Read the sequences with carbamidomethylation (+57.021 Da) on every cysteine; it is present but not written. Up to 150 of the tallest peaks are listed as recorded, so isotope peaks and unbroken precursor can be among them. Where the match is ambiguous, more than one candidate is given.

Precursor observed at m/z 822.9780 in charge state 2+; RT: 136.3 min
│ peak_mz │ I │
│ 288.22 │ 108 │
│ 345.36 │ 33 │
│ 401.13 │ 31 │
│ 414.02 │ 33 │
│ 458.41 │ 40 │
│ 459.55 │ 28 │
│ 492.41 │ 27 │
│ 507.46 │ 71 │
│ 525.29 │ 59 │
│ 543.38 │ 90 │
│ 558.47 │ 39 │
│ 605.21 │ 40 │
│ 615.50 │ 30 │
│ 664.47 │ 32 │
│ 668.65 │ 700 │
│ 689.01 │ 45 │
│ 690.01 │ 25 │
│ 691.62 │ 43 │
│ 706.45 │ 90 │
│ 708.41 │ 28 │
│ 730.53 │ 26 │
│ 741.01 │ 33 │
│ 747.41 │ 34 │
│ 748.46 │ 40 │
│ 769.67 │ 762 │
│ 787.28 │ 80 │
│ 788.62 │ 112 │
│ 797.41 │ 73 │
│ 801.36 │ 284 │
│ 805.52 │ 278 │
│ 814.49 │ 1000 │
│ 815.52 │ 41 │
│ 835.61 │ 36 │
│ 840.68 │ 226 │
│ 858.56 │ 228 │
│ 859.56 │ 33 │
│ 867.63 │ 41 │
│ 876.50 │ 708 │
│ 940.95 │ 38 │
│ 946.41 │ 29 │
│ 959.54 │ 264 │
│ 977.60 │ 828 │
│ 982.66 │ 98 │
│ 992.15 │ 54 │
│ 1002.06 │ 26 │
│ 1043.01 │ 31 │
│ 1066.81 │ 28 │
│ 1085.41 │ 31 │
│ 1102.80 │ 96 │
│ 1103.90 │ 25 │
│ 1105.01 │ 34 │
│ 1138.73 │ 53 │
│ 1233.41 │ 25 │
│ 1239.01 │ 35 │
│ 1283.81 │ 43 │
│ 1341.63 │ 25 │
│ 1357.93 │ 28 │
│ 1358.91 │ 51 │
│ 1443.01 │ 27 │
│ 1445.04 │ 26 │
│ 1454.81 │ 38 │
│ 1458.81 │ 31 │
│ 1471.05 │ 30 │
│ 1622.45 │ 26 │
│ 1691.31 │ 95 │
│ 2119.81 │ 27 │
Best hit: ALQTEYVATPLGIIR, probability 99%
Mods: none
Calculated mass: 1643.9247 Da
Error: +10.2 ppm
Cleavages seen: 8 of 14
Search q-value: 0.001
Species: Desulfonema limicola
Neutral mass: 1643.941 Da
Peak annotations: 977.60: b9, 769.67: y7, 876.50: b8, 668.65: y6, 805.52: b7, 959.54: b9-H2O, 858.56: b8-H2O, 840.68: y8, 788.62: b7-NH3, 288.22: y2, 1102.80: y10, 706.45: b6, 543.38: b5, 525.29: b5-H2O, 458.41: y4, 1471.05: b14, 1357.93: b13, 1103.90: y10 M+1

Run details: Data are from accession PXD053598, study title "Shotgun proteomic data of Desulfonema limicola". Material from Desulfonema limicola str. Jadebusen was analysed. Proteogenomic study of substrate-dependent catabolic and regulatory networks in the sulfate-reducing family Desulfobacteraceae. This dataset covers shotgun proteomes (soluble fraction) of Desulfonema limicola grown anaerobically with different organic substrates, here butyrate and a fatty acid mix, in biological replicates. The sample: strain: Jadebusen; material: cells; extract: whole-cell urea/thiourea lysate, tryptic in-solution digest (shotgun). Protein digestion was performed with trypsin. The mass spectrometer was Bruker Daltonics amaZon series. Fragments were measured at unit resolution, so match them within 0.5 m/z.